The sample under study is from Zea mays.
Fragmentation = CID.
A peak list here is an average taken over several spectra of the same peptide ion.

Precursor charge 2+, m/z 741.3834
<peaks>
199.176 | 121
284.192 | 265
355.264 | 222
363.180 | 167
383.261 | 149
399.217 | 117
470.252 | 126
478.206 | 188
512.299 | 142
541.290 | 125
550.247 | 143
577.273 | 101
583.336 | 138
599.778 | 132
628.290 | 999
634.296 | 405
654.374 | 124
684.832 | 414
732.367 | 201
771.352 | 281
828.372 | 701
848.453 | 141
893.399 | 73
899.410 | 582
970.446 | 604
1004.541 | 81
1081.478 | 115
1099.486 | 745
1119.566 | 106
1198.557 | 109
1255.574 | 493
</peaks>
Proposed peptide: LIGVEAAGHGVDTDK
Chance of being right: 99%
Other contenders: -
Chemical formula: C63H104N18O23
Calculated mass: 1480.7522 Da
Intensity explained: 96%
Bond coverage: 12 of 14
Protein's organism: Zea mays
Residues whose order the peaks leave open: T13-K15
Annotated peaks:
- 199.18: a2
- 284.19: b3
- 355.26: a4
- 363.18: y3
- 383.26: b4
- 399.22: internal IGVE
- 478.21: y4
- 512.30: b5
- 550.25: y11²⁺
- 577.27: y5
- 583.34: b6
- 599.78: y12²⁺
- 628.29: y13²⁺
- 634.30: y6
- 654.37: b7
- 684.83: y14²⁺
- 732.37: precursor-H2O²⁺
- 771.35: y7
- 828.37: y8
- 848.45: b9
- 899.41: y9
- 970.45: y10
- 1004.54: b11
- 1081.48: y11-H2O
- 1099.49: y11
- 1119.57: b12
- 1198.56: y12
- 1255.57: y13